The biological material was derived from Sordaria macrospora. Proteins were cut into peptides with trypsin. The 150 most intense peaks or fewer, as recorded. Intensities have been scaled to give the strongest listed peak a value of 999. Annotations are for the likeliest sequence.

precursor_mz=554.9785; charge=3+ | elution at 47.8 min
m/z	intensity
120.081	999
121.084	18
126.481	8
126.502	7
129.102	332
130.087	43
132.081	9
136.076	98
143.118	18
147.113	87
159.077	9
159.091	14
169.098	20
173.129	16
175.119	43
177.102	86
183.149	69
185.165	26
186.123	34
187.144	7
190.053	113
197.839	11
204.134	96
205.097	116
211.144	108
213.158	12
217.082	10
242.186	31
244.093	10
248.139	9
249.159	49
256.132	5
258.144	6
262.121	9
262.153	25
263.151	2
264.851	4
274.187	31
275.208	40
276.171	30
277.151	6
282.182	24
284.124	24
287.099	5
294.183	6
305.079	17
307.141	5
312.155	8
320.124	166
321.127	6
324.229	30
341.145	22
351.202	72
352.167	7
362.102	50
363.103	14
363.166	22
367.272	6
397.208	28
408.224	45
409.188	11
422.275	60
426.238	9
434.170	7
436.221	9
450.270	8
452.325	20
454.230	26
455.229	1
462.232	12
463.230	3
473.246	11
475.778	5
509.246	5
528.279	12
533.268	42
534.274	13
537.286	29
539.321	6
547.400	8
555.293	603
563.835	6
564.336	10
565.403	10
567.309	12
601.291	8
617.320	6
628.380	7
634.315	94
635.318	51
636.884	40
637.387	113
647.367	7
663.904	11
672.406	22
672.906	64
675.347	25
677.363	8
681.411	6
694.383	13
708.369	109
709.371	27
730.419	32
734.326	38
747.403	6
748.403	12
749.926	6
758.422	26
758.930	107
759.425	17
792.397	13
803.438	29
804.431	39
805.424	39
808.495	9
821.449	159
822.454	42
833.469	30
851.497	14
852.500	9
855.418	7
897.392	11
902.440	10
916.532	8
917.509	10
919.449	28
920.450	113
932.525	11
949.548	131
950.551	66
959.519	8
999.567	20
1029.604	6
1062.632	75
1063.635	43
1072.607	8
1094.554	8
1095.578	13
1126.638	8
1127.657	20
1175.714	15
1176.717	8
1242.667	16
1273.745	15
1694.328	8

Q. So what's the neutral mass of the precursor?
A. The expression (m/z − 1.00728) × 3 evaluates to 1661.914 Da.

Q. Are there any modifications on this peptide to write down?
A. No, there is none to report.

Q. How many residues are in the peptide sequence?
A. Its length is 15 residues.

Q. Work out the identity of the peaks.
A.
147.113 y1 +K
275.208 y2 +K
422.275 y3 +F
708.369 y6 +GND
821.449 y7 +L
949.548 y8 +K
1062.632 y9 +I
1175.714 y10 +L
636.884 y11++ +P
672.406 y12++ +A
205.097 b2 +FG
320.124 b3 +D
129.102 y1-H2O
130.087 y1-NH3
634.315 y5-NH3
803.438 y7-H2O
804.431 y7-NH3
932.525 y8-NH3
628.380 y11-NH3++
177.102 a2
169.098 internal-AP
183.149 internal-PL-CO
211.144 internal-PL
242.186 internal-IK
244.093 internal-GDA
276.171 internal-FK
282.182 internal-APL
284.124 internal-DAP
287.099 internal-GND
324.229 internal-PLI
341.145 internal-GDAP
397.208 internal-DAPL
434.170 internal-GNDF
452.325 internal-PLIK
120.081 imm F
121.084 imm F isotope
321.127 b3 isotope
635.318 y5-NH3 isotope
709.371 y6 isotope
822.454 y7 isotope
950.551 y8 isotope
1063.635 y9 isotope
1176.717 y10 isotope

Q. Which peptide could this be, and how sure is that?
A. FGDAPLIKLGNDFKK
Probability correct: 99%
Also possible: -